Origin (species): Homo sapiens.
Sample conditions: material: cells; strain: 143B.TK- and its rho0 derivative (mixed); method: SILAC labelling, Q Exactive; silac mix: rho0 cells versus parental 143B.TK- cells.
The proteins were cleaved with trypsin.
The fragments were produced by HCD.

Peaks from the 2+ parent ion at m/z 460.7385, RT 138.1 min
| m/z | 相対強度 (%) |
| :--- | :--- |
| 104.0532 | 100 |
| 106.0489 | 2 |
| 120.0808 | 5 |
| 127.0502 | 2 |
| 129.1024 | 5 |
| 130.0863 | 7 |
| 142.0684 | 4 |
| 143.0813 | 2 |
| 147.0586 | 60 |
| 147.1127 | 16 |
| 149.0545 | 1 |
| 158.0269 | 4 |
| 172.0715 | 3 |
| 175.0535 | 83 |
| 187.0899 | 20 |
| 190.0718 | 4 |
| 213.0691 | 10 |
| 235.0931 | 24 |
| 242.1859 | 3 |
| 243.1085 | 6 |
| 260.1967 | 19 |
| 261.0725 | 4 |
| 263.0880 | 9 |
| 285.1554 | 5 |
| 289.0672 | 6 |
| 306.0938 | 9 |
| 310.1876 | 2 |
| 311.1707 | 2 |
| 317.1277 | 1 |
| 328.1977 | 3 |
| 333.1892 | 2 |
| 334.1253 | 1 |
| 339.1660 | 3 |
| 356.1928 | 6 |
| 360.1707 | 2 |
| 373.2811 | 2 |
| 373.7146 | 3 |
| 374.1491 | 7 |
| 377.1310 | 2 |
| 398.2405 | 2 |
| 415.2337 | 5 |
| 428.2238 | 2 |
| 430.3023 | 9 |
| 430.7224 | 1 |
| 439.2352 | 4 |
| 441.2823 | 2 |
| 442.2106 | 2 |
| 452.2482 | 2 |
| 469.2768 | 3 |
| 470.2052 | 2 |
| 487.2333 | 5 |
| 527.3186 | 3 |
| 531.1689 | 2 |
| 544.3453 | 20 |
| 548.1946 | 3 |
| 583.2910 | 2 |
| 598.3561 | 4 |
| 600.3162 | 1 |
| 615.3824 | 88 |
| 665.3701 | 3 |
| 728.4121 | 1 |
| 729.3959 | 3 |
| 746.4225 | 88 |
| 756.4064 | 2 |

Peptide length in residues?
Number of residues: 8.

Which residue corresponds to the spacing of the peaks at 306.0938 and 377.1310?
The spacing of 71.0372 matches alanine (A), whose residue mass is 71.0371.

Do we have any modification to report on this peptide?
Yes. To report: carbamylation on the N-terminus.

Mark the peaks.
y1 +K = 147.1127 | y2 +L = 260.1967 | y3 +I = 373.2811 | y4 +G = 430.3023 | y5 +N = 544.3453 | y6 +A = 615.3824 | y7 +M = 746.4225 | y7 2+ = 373.7146 | b1 +(+43.01)-M = 175.0535 | b2 +M = 306.0938 | b3 +A = 377.1310 | b5 +NG = 548.1946 | y1-H2O = 129.1024 | y1-NH3 = 130.0863 | y2-H2O = 242.1859 | y5-NH3 = 527.3186 | y6-NH3 = 598.3561 | y7-NH3 = 729.3959 | b5-NH3 = 531.1689 | a1 = 147.0586 | int(NG) = 172.0715 | int(ANG) = 243.1085 | int(NGI) = 285.1554 | int(MAN) = 317.1277 | int(ANGI) = 356.1928 | int(MANG) = 374.1491 | int(NGIL) = 398.2405 | immonium M = 104.0532

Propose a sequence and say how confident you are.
{"(+43.01)-MMANGILK": "almost certain, 99%"}

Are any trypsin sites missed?
None.

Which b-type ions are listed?
b1, b2, b3 and b5.

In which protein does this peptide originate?
Adenosylhomocysteinase (AHCY, P23526), residues 167 to 174.

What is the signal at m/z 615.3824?
The signal at m/z 615.3824 is annotated y6: the last 6 residues (ANGILK), charge 1+.